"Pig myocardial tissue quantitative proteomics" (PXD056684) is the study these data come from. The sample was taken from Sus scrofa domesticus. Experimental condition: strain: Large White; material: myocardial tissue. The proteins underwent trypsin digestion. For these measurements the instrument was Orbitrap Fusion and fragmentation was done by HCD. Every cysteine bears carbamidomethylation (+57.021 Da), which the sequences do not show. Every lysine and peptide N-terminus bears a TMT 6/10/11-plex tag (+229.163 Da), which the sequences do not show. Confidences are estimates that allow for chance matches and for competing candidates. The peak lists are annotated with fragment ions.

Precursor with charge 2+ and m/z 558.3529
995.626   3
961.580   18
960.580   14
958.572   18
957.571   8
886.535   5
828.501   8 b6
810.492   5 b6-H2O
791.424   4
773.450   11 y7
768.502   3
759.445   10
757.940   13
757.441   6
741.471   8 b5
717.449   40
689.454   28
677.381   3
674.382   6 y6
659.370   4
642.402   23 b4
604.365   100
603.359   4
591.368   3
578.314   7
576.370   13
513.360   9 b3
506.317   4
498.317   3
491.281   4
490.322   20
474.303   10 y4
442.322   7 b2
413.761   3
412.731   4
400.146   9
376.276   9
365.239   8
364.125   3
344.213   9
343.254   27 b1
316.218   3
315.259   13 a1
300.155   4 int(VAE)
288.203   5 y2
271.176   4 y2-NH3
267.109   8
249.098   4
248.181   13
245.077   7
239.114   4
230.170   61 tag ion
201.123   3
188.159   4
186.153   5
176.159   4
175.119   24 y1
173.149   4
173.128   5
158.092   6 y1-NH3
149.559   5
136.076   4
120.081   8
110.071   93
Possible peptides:
1. LVAEVSLR, probability 99%
Monoisotopic mass: 1114.6913 Da
Share of listed intensity explained: 29%
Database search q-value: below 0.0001
Protein: Protein-glutamine gamma-glutamyltransferase 2 (TGM2, A0A0B8RZZ6)
Position in protein: 603-610
Species: Sus scrofa
Precursor neutral mass: 1114.691 Da